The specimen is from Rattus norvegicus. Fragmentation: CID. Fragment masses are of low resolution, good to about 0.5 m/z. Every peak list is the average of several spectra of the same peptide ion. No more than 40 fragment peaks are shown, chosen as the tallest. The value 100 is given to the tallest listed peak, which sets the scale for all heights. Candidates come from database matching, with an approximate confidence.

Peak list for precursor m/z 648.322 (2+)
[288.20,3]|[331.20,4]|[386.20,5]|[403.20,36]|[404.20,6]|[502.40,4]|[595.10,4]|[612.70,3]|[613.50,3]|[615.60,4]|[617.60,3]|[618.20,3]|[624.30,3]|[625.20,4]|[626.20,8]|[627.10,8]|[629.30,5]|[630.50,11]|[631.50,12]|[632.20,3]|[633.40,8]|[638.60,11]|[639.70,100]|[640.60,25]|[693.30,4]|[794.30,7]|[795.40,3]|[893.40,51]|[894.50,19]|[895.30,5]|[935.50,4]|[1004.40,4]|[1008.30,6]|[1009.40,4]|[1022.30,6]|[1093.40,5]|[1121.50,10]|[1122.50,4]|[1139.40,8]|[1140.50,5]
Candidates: {"RMDVTSSSASVR": "99%"}
From protein: Aldo-keto reductase family 7 member A3 (Akr7a3, P38918); Species: Rattus norvegicus
Labelled peaks: 893.40 (y9), 403.20 (b3), 894.50 (y9 M+1), 1121.50 (b11), 1139.40 (y11), 794.30 (y8), 1008.30 (y10), 1022.30 (b10), 404.20 (b3 M+1), 1140.50 (y11 M+1), 386.20 (b3-NH3), 935.50 (b9), 1009.40 (y10 M+1), 1004.40 (b10-H2O), 693.30 (y7), 288.20 (b2), 795.40 (y8 M+1)